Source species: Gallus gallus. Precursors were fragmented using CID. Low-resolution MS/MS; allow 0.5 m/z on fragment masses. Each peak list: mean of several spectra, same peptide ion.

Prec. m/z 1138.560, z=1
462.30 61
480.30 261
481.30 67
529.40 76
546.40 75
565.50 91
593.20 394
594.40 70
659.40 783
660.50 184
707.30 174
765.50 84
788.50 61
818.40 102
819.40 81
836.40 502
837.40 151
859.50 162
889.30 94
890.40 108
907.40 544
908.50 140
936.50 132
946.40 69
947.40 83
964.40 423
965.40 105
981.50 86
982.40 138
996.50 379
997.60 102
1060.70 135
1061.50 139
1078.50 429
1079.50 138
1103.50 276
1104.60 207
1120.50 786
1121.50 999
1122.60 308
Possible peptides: {"AAHAEINEAGR": "99%"}
Modified residues: none; Formula: C46H75N17O17; Bonds covered: 9 of 10; Order not fixed by the main ion series: none
Ion assignments:
p-NH3	1121.50
p-H2O	1120.50
y6	659.40
b9	907.40
b8	836.40
b10	964.40
b6	593.20
y9	996.50
b5	480.30
y6 isotope	660.50
b7	707.30
y8	859.50
b8 isotope	837.40
b9 isotope	908.50
a10	936.50
b10 isotope	965.40
y9 isotope	997.60
b8-H2O	818.40
b9-H2O	889.30
y5	546.40
b10-H2O	946.40
b5 isotope	481.30
y7	788.50
b5-H2O	462.30